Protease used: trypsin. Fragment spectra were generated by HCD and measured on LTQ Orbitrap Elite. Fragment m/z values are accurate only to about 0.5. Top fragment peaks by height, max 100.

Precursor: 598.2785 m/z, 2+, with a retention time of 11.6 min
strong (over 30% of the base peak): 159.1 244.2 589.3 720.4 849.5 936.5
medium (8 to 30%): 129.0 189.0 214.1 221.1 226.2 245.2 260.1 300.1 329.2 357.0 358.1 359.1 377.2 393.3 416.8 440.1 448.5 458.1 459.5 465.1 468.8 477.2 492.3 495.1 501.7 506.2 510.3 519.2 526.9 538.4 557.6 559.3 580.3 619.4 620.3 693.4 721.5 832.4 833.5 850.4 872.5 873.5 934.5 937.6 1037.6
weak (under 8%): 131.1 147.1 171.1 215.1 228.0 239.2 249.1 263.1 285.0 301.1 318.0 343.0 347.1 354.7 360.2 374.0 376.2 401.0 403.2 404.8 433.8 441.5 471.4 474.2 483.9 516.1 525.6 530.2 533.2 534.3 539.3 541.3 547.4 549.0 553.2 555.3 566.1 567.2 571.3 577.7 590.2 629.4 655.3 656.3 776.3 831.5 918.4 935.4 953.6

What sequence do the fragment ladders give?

Precursor m/z = 598.2785, charge = 2+, neutral mass = 1194.542 Da.

y series (read from the C-terminus; start 19.018, water plus a proton):
y1 147.1: +128.1 = K/Q
y2 244.2: +97.1 = P
y3 359.1: +114.9 = D
y4 506.2: +147.1 = a mass that would fit F, or M(+15.99)
y5 619.4: +113.2 = L/I
y6 720.4: +101.0 = T
y7 849.5: +129.1 = E
y8 936.5: +87.0 = S
y9 1037.6: +101.1 = T
Step from the final y ion to the whole peptide (MH+): 157.9 = perhaps A + S, or G + T (order unknown)

From a start of one proton (1.007), the b ions read from the N-terminal end:
b2 159.1: +158.1 = perhaps A + S, or G + T (order unknown)
b3 260.1: +101.0 = T
b4 347.1: +87.0 = S

Together the steps give <158.1>TSETL<147.1>DP(K/Q), with each open stretch written as its mass. L = Leu or Ile.

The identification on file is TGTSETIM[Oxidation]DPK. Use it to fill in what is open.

Gap 158.1 -> TG (158.069)
Gap 147.1 -> M[Oxidation] (147.035)
Its calculated mass is 1194.544 Da, and the precursor gives 1194.542.

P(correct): 99%
Labelled peaks: y1-H2O (129.0), a2 (131.1), y1 (147.1), b2 (159.1), y2-H2O (226.2), y2 (244.2), b3 (260.1), b4-H2O (329.2), b4 (347.1), y3 (359.1), y3 isotope (360.2), b5-H2O (458.1), y8²⁺ (468.8), y4 (506.2), y9²⁺ (519.2), b6-H2O (559.3), precursor-H2O²⁺ (589.3), y5 (619.4), y5 isotope (620.3), y6 (720.4), y6 isotope (721.5), y7-H2O (831.5), y7-NH3 (832.4), y7 (849.5), y7 isotope (850.4), y8-H2O (918.4), b9-H2O (934.5), b9-H2O isotope (935.4), y8 (936.5), y8 isotope (937.6), y9 (1037.6)